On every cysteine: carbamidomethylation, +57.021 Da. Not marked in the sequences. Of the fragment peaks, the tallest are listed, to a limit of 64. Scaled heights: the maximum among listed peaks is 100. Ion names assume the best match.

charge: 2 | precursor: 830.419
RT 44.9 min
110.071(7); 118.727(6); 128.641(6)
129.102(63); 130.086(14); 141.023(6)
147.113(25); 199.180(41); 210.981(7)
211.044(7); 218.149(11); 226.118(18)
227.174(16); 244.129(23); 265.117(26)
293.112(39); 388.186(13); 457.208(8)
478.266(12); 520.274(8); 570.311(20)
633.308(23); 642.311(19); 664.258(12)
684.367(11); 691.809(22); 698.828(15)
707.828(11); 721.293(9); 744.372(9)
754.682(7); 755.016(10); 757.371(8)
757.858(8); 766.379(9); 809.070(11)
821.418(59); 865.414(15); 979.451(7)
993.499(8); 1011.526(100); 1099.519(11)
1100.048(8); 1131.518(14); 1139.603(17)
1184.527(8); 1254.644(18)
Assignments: y1 +K at 147.113 | y4 +TMV at 478.266 | y6 +HE at 744.372 | y9 +PAV at 1011.526 | y10 +K at 1139.603 | y10(2+) at 570.311 | y11 +D at 1254.644 | y12(2+) +L at 684.367 | b2 +EY at 293.112 | b11(2+) at 642.311 | b12(2+) +M at 707.828 | b13(2+) +V at 757.371 | y1-H2O at 129.102 | y1-NH3 at 130.086 | y9-H2O at 993.499 | b3-H2O at 388.186 | b11-H2O(2+) at 633.308 | b12-H2O(2+) at 698.828 | a2 at 265.117 | precursor-H2O(2+) at 821.418 | DK internal at 244.129 | YLDK internal at 520.274 | imm(H) at 110.071
Candidate: EYLDKPAVHETMVK (0.90)
Elemental formula: C74H118N18O23S | Theoretical neutral mass: 1658.8338 Da | Intensity explained: 66% | Cleavages seen: 9 of 13 | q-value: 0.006 | Neutral mass: 1658.823 Da

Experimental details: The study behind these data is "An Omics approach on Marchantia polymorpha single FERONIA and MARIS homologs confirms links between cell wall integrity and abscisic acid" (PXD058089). Taxon: Marchantia polymorpha. The sample: run type: fraction series; material: thallus with rhizoids; pooled conditions: Tak-1, Tak-2, Mpfer-1, Mpmri-1; extract: strong cation exchange fractionation; fraction: SCX fraction 8. Proteolytic enzyme: trypsin. Tandem mass spectra were obtained on Q Exactive Plus by means of HCD fragmentation.